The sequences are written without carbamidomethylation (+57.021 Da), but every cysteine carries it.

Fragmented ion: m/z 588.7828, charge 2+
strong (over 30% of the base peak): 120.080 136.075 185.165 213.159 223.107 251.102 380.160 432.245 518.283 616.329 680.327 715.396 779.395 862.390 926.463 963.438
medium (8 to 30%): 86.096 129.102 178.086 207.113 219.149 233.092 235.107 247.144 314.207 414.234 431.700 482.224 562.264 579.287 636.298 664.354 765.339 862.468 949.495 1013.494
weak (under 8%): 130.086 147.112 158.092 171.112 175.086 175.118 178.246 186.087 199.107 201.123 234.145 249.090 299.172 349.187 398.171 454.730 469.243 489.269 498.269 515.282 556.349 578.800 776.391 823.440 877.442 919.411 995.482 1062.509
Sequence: YSFVTM[Oxidation]PTSK (99%)
Modified residues: oxidation on M6
Formula: C53H81N11O17S
Calculated monoisotopic mass: 1175.5533 Da
Explained intensity: 66%
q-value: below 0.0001
Observed mass: 1175.551 Da
Stretches of unproven order: T5-M6, P7-T8
Interpreted peaks:
- 120.080: immonium F
- 129.102: y1-H2O
- 130.086: y1-NH3
- 136.075: immonium Y
- 147.112: y1
- 171.112: int PT-CO
- 199.107: int PT
- 201.123: int VT
- 207.113: int SF-CO
- 219.149: int FV-CO
- 223.107: a2
- 233.092: b2-H2O
- 234.145: y2
- 235.107: int SF
- 247.144: int FV
- 249.090: int TM[Oxidation]
- 251.102: b2
- 380.160: b3-H2O
- 398.171: b3
- 414.234: y4-H2O
- 432.245: y4
- 454.730: y8-H2O++
- 515.282: y5-CH4SO
- 616.329: y6-CH4SO
- 680.327: y6
- 715.396: y7-CH4SO
- 779.395: y7
- 862.468: y8-CH4SO
- 926.463: y8
- 949.495: y9-CH4SO
- 995.482: y9-H2O
- 1013.494: y9

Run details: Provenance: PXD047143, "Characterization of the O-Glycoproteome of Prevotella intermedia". The sample derives from Prevotella intermedia ATCC 25611 = DSM 20706. The sample: strain: ATCC 25611. The digesting enzyme was trypsin. Note that the instrument was Orbitrap Fusion Lumos.